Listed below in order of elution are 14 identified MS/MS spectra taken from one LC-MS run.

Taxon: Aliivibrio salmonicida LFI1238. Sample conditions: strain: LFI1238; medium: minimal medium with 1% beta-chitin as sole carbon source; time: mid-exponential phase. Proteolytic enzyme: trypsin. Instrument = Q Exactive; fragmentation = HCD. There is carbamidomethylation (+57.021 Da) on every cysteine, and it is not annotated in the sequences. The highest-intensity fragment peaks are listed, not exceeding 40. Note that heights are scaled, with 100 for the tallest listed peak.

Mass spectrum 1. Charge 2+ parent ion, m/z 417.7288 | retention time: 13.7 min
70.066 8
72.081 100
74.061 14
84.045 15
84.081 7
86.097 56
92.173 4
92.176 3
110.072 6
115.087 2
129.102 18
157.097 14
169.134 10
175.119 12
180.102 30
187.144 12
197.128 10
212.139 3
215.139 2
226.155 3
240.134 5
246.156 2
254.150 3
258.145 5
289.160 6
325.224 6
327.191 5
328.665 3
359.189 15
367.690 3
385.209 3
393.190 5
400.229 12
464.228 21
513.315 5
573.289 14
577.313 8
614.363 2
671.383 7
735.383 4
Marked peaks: 175.119: y1+ +R, 246.156: y2+ +A, 393.190: y3+ +M(ox), 464.228: y4+ +A, 577.313: y5+ +L, 289.160: y5++, 735.383: y7+ +GT, 157.097: b2+ +VG, 258.145: b3+ +T, 400.229: y4-CH4SO+, 513.315: y5-CH4SO+, 614.363: y6-CH4SO+, 671.383: y7-CH4SO+, 359.189: y7-H2O++, 240.134: b3-H2O+, 129.102: a2+, 187.144: int(TL-CO), 197.128: int(TL-H2O), 215.139: int(TL), 72.081: V immonium, 74.061: T immonium, 86.097: L/I immonium
Leading candidate: VGTLAM(ox)AR (99%)
Chemical formula: C34H63N11O11S | From protein: Peptidyl-prolyl cis-trans isomerase (ppiB, B6EH42)

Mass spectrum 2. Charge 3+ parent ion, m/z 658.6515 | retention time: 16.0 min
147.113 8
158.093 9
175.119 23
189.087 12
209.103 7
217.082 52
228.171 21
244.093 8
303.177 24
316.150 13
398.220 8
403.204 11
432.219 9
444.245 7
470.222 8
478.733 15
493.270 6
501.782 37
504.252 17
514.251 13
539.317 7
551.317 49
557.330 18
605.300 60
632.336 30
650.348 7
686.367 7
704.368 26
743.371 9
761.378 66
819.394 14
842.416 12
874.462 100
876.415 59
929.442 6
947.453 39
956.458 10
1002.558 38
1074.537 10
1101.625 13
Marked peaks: 175.119: y1+ +R, 403.204: y4+ +NGG, 504.252: y5+ +T, 605.300: y6+ +T, 704.368: y7+ +V, 819.394: y8+ +D, 876.415: y9+ +G, 947.453: y10+ +A, 398.220: b3+ +IFH, 842.416: b8+, 956.458: b9+ +N, 478.733: b9++, 514.251: b10++ +A, 158.093: y1-NH3+, 929.442: y10-H2O+, 470.222: b9-NH3++, 244.093: int(AGD)
Leading candidate: IFHAGTTNNAAGDVTTNGGR (99%)
Chemical formula: C81H128N28O30 | From protein: Phosphoribosylamine--glycine ligase (purD, B6ENA9)
Likely also present: SEVKLETVEQR (2+, m/z 659.35): 217.082: b2+, 303.177: y2+, 316.150: b3+, 432.219: y3+, 444.245: b4+, 557.330: b5+, 632.336: y5+, 686.367: b6+, 761.378: y6+, 874.462: y7+, 1002.558: y8+, 1101.625: y9+

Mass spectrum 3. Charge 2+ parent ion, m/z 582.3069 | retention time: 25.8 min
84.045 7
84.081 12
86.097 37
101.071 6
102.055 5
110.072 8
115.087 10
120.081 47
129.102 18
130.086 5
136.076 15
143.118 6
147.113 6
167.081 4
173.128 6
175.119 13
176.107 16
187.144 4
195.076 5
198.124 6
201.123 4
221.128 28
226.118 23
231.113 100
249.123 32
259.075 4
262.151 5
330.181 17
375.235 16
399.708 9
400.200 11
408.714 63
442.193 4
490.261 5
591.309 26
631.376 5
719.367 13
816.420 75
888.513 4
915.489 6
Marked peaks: 175.119: y1+ +R, 262.151: y2+ +S, 375.235: y3+ +I, 490.261: y4+ +D, 591.309: y5+ +T, 719.367: y6+ +Q, 816.420: y7+ +P, 408.714: y7++, 915.489: y8+ +V, 249.123: b2+ +FT, 399.708: y7-H2O++, 400.200: y7-NH3++, 231.113: b2-H2O+, 330.181: b3-H2O+, 221.128: a2+, 173.128: int(TV-CO), 198.124: int(PQ-CO), 201.123: int(TV), 226.118: int(PQ), 442.193: int(PQTD), 84.045: Q-NH3 immonium, 86.097: L/I immonium, 101.071: Q immonium, 120.081: F immonium
Leading candidate: FTVPQTDISR (99%)
Chemical formula: C51H82N14O17 | From protein: Multidrug transporter, HlyD family (VSAL_I0090, B6EP36)

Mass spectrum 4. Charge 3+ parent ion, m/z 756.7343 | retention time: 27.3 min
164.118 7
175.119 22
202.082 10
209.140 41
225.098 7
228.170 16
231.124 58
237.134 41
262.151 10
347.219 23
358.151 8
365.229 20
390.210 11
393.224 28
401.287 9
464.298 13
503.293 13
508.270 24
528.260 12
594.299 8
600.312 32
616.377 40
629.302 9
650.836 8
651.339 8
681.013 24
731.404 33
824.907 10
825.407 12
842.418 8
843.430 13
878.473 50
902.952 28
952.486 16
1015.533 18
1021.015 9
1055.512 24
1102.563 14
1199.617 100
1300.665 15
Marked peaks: 175.119: y1+ +R, 262.151: y2+ +S, 390.210: y3+ +Q, 503.293: y4+ +L, 616.377: y5+ +L, 731.404: y6+ +D, 878.473: y7+ +F, 1015.533: y8+ +H, 508.270: y8++, 1102.563: y9+ +S, 1199.617: y10+ +P, 600.312: y10++, 1300.665: y11+ +T, 650.836: y11++, 824.907: y14++ +SNF, 902.952: y16++ +GV, 952.486: y17++ +V, 1021.015: y18++ +H, 681.013: y18+++, 228.170: b2+ +VK, 365.229: b3+ +H, 464.298: b4+ +V, 347.219: b3-H2O+, 202.082: int(SN), 209.140: int(HV-CO), 225.098: int(SH), 237.134: int(HV), 393.224: int(HVGV), 651.339: y11++ isotope, 825.407: y14++ isotope
Leading candidate: VKHVGVSNFTPSHFDLLQSR (99%)
Chemical formula: C102H158N30O29 | From protein: Aldo/keto reductase (VSAL_II0467, B6ER90)

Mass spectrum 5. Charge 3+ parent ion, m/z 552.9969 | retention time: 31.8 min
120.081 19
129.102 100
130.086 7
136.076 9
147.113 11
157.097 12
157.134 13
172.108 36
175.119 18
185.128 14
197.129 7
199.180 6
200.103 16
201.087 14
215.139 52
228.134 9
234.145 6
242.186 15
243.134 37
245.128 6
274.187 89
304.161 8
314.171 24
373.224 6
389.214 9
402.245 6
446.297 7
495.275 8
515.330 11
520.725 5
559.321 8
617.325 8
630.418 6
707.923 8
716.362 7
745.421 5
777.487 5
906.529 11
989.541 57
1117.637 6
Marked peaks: 175.119: y1+ +R, 274.187: y2+ +V, 389.214: y3+ +D, 617.325: y5+ +LD, 745.421: y6+ +K, 989.541: y8+ +PF, 495.275: y8++, 1117.637: y9+ +K, 559.321: y9++, 707.923: y12++ +AII, 243.134: b2+ +IE, 314.171: b3+ +A, 215.139: a2+, 157.134: int(AI-CO), 185.128: int(AI), 201.087: int(EA), 242.186: int(IK), 245.128: int(PF), 373.224: int(KPF), 716.362: int(PFKLDD), 120.081: F immonium
Leading candidate: IEAIIKPFKLDDVR (99%)
Chemical formula: C77H129N19O21 | From protein: Nitrogen regulatory protein P-II (glnB, B6EJW1)

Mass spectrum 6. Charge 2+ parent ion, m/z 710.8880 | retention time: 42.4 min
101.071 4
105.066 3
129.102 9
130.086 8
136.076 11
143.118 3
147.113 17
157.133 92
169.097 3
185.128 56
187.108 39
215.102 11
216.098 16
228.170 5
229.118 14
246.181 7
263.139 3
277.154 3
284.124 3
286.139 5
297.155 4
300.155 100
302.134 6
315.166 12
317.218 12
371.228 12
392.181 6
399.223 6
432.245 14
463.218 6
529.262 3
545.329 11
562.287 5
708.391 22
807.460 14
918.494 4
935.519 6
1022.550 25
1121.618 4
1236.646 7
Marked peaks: 147.113: y1+ +K, 246.181: y2+ +V, 317.218: y3+ +A, 432.245: y4+ +D, 545.329: y5+ +L, 708.391: y6+ +Y, 807.460: y7+ +V, 935.519: y8+ +Q, 1022.550: y9+ +S, 1121.618: y10+ +V, 1236.646: y11+ +D, 185.128: b2+ +AL, 300.155: b3+ +D, 399.223: b4+ +V, 129.102: y1-H2O+, 130.086: y1-NH3+, 228.170: y2-H2O+, 918.494: y8-NH3+, 157.133: a2+, 371.228: a4+, 169.097: int(VS-H2O), 187.108: int(VS), 215.102: int(DV), 216.098: int(SQ), 229.118: int(LD), 263.139: int(VY), 277.154: int(YL), 284.124: int(DVS-H2O), 286.139: int(DAV), 297.155: int(VSQ-H2O), 302.134: int(DVS), 315.166: int(VSQ), 392.181: int(YLD), 463.218: int(YLDA), 101.071: Q immonium, 136.076: Y immonium
Leading candidate: ALDVSQVYLDAVK (99%)
Chemical formula: C64H105N15O21 | From protein: Outer membrane efflux protein (VSAL_II0019, B6EQ11)

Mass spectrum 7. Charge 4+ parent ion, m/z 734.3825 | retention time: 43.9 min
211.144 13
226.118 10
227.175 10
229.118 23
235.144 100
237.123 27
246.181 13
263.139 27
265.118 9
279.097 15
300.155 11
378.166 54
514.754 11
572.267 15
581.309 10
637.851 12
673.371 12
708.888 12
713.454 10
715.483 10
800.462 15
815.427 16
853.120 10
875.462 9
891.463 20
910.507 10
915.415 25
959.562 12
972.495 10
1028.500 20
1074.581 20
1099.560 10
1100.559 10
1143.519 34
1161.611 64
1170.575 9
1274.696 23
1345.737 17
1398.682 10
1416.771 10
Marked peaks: 246.181: y2+ +VK, 715.483: y6+, 1074.581: y9+ +DDE, 1161.611: y10+ +S, 581.309: y10++, 1274.696: y11+ +L, 637.851: y11++, 1345.737: y12+ +A, 673.371: y12++, 1416.771: y13+ +A, 708.888: y13++, 815.427: y22+++, 853.120: y23+++ +L, 891.463: y24+++ +D, 263.139: b2+ +VY, 378.166: b3+ +D, 235.144: a2+, 229.118: int(DL), 279.097: int(YD), 300.155: int(LGE)
Leading candidate: VYDLGETRQEVDIAALSDDEVRTLVK (90%)
Chemical formula: C126H208N34O46 | From protein: DNA-directed RNA polymerase subunit beta (rpoB, B6ENR3)

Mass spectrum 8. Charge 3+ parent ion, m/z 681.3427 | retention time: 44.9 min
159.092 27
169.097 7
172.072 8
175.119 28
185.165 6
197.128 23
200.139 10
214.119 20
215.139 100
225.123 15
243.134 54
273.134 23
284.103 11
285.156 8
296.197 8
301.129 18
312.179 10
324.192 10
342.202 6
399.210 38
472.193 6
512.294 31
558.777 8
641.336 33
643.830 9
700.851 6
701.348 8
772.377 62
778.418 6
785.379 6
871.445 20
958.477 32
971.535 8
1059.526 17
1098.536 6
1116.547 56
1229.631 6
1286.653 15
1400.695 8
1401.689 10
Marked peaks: 175.119: y1+ +R, 312.179: y2+ +H, 399.210: y3+ +S, 512.294: y4+ +I, 641.336: y5+ +E, 772.377: y6+ +M, 871.445: y7+ +V, 958.477: y8+ +S, 1059.526: y9+ +T, 1116.547: y10+ +G, 558.777: y10++, 1229.631: y11+ +L, 1286.653: y12+ +G, 643.830: y12++, 1400.695: y13+ +N, 700.851: y13++, 243.134: b2+ +EL, 342.202: b3+ +V, 1401.689: b13+, 1098.536: y10-H2O+, 785.379: y14-NH3++, 225.123: b2-H2O+, 324.192: b3-H2O+, 215.139: a2+, 172.072: int(NG), 214.119: int(VN), 273.134: int(NW-CO), 285.156: int(NGL), 301.129: int(NW), 472.193: int(NWNG), 159.092: W immonium, 701.348: y13++ isotope
Leading candidate: ELVNWNGLGTSVMEISHR (99%)
Chemical formula: C88H140N26O28S | From protein: Phosphoserine aminotransferase (serC, B6EHR4)

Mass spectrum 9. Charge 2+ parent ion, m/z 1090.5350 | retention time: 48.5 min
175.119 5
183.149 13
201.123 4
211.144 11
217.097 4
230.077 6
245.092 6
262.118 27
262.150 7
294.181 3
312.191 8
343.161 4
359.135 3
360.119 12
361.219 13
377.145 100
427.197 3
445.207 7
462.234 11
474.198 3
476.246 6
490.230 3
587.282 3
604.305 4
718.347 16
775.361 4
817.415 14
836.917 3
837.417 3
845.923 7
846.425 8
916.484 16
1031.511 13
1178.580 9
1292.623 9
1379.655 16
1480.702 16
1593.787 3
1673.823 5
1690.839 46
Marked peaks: 175.119: y1+ +R, 262.150: y2+ +S, 361.219: y3+ +V, 476.246: y4+ +D, 604.305: y5+ +Q, 718.347: y6+ +N, 817.415: y7+ +V, 916.484: y8+ +V, 1031.511: y9+ +D, 1178.580: y10+ +F, 1292.623: y11+ +N, 1379.655: y12+ +S, 1480.702: y13+ +T, 1593.787: y14+ +L, 1690.839: y15+ +P, 845.923: y15++, 262.118: b2+ +FN, 377.145: b3+ +D, 490.230: b4+ +I, 587.282: b5+ +P, 1673.823: y15-NH3+, 836.917: y15-H2O++, 837.417: y15-NH3++, 245.092: b2-NH3+, 359.135: b3-H2O+, 360.119: b3-NH3+, 462.234: a4+, 183.149: int(IP-CO), 211.144: int(IP), 230.077: int(ND), 294.181: int(PLT-H2O), 312.191: int(PLT), 343.161: int(NDI), 846.425: y15++ isotope
Leading candidate: FNDIPLTSNFDVVNQDVSR (99%)
Chemical formula: C95H146N26O33 | From protein: Membrane associated secretion system protein (tadG, B6ER02)

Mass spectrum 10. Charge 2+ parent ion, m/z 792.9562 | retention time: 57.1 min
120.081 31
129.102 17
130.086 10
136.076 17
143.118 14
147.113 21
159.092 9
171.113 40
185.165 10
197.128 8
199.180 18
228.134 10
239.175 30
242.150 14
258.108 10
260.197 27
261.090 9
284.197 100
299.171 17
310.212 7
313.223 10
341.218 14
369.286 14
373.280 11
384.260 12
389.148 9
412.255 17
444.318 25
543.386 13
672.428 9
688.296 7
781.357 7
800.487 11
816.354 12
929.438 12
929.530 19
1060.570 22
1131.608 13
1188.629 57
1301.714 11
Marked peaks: 147.113: y1+ +K, 260.197: y2+ +L, 373.280: y3+ +I, 444.318: y4+ +A, 543.386: y5+ +V, 672.428: y6+ +E, 800.487: y7+ +Q, 929.530: y8+ +E, 1060.570: y9+ +M, 1131.608: y10+ +A, 1188.629: y11+ +G, 1301.714: y12+ +I, 171.113: b2+ +IG, 284.197: b3+ +I, 129.102: y1-H2O+, 130.086: y1-NH3+, 143.118: a2+, 242.150: int(IGA), 258.108: int(EQ), 261.090: int(ME), 341.218: int(GIIG), 389.148: int(MEQ)
Leading candidate: IGIIGAMEQEVAILK (99%)
Chemical formula: C71H125N17O21S | From protein: 5'-methylthioadenosine/S-adenosylhomocysteine nucleosidase (mtnN, B6EKZ7)

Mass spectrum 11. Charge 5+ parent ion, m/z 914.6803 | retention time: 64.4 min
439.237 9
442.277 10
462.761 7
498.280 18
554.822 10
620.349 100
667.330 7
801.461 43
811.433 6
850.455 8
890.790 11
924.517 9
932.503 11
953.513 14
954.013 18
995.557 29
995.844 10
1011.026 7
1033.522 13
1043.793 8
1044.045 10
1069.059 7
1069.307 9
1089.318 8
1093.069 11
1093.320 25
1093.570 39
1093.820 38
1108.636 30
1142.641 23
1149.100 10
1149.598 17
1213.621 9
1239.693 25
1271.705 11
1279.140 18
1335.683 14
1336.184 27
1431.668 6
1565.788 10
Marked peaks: 442.277: y4+, 801.461: y7+ +PVY, 932.503: y8+ +M, 1142.641: y10+ +PL, 1239.693: y11+ +P, 620.349: y11++, 953.513: y16++, 1011.026: y17++ +D, 1149.100: y19++ +YL, 1213.621: y20++ +E, 1279.140: y21++ +M, 1335.683: y22++ +I, 890.790: y22+++, 1033.522: y26+++, 439.237: int(PPLM), 954.013: y16++ isotope, 1149.598: y19++ isotope, 1336.184: y22++ isotope
Leading candidate: TVPTLVDRELALYNSNIIMEYLDERFPHPPLMPVYPVAR (90%)
Chemical formula: C210H326N52O58S2 | From protein: Stringent starvation protein A (sspA, B6ELJ0)

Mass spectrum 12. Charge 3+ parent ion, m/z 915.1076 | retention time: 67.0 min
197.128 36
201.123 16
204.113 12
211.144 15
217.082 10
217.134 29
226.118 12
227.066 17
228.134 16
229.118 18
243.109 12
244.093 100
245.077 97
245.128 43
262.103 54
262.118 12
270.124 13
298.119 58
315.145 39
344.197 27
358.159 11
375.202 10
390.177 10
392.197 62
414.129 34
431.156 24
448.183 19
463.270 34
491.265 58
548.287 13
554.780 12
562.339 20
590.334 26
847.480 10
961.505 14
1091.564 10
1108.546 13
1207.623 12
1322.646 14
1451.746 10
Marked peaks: 262.103: y2+ +QD, 448.183: y3+ +W, 197.128: b2+ +VP, 344.197: b3+ +F, 491.265: b4+ +F, 590.334: b5+ +V, 847.480: b8+ +GSI, 1108.546: b10+ +NM(ox), 1207.623: b11+ +V, 1322.646: b12+ +D, 244.093: y2-H2O+, 245.077: y2-NH3+, 431.156: y3-NH3+, 463.270: a4+, 562.339: a5+, 201.123: int(SI), 217.134: int(PF-CO), 228.134: int(IN), 229.118: int(LD), 243.109: int(QN), 245.128: int(PF), 262.118: int(NF), 315.145: int(WQ), 358.159: int(LDE), 375.202: int(NFL), 390.177: int(QNF), 392.197: int(PFF), 548.287: int(PFFVG)
Leading candidate: VPFFVGSINM(ox)VDKVQNFLDEWQD (99%)
Chemical formula: C126H183N29O38S | From protein: Fructose-1,6-bisphosphatase class 1 (fbp, B6EPV3)

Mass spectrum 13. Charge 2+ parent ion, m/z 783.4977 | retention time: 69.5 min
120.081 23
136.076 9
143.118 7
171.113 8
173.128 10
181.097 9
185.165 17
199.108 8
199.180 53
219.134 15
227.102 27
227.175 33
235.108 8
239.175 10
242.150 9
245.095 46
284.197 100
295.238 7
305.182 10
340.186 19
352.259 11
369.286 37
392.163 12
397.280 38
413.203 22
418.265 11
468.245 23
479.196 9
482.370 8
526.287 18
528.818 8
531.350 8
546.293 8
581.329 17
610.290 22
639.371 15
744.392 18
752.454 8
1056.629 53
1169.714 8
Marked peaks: 305.182: y3+ +TGK, 418.265: y4+ +L, 531.350: y5+ +I, 1056.629: y10+, 528.818: y10++, 1169.714: y11+ +L, 227.175: b2+ +LI, 284.197: b3+ +G, 397.280: b4+ +L, 199.180: a2+, 369.286: a4+, 143.118: int(IG-CO), 171.113: int(IG), 413.203: int(PSLD), 526.287: int(PSLDI), 639.371: int(PSLDII)
Leading candidate: LIGLLPSLDIILTGK (99%)
Chemical formula: C74H132N16O20 | From protein: enoyl-CoA hydratase (fadJ, B6EJ25)

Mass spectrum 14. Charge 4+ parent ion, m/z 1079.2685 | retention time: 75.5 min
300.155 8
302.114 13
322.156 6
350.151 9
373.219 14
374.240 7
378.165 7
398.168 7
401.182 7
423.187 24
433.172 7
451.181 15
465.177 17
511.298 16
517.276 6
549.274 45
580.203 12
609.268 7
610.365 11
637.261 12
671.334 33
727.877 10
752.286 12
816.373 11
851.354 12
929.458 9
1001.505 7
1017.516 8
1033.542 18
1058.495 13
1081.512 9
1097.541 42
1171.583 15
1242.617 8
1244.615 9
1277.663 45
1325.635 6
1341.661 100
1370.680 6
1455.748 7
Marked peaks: 374.240: y3+ +LNK, 511.298: y4+ +H, 610.365: y5+ +V, 1097.541: y9+, 549.274: y9++, 1244.615: y10+ +F, 1341.661: y11+ +P, 671.334: y11++, 727.877: y12++ +I, 451.181: b4+, 637.261: b5+ +W, 752.286: b6+ +D, 851.354: b7+ +V, 1033.542: y9-CH4SO+, 517.276: y9-CH4SO++, 1277.663: y11-CH4SO+, 433.172: b4-H2O+, 423.187: a4+, 609.268: a5+, 300.155: int(EGL), 302.114: int(WD), 322.156: int(YW-CO), 350.151: int(YW), 378.165: int(DVY), 401.182: int(WDV), 465.177: int(DYW), 580.203: int(DYWD)
Leading candidate: TADYWDVYFDTLQAIKEGLDSEGIEIPFPQM(ox)DVHLNK (90%)
Chemical formula: C196H289N45O63S | From protein: Small-conductance mechanosensitive channel (mscS, B6EKX8)